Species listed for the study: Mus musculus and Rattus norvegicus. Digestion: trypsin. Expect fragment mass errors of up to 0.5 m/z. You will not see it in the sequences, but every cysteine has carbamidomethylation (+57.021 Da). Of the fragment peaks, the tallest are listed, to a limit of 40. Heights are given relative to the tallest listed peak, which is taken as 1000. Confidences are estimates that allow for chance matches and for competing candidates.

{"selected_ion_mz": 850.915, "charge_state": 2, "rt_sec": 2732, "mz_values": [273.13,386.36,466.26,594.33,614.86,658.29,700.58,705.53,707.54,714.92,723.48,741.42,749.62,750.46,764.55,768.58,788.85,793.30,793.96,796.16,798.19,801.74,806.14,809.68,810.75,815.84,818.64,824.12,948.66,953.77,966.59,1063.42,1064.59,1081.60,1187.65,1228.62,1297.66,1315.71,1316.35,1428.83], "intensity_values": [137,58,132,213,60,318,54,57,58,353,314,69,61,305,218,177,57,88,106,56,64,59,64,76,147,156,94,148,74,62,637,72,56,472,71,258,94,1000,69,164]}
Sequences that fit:
1) NSAISFDN[Deamidated]SGIQYRK: 0.90
Calculated mass: 1699.8166 Da
Share of listed intensity explained: 70%
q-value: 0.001
Precursor neutral mass: 1699.815 Da
Order not fixed by the main ion series: N8-S9, Y13-K15
Fragment matches:
b3	273.13
b4	386.36
y3	466.26
y4	594.33
y10++	614.86
y11++	658.29
y5	707.54
y12++	714.92
y13-H2O++	741.42
y13++	750.46
y6	764.55
y14++	793.96
y8-H2O	948.66
y8	966.59
y9	1081.60
y10	1228.62
y11-H2O	1297.66
y11	1315.71
y12	1428.83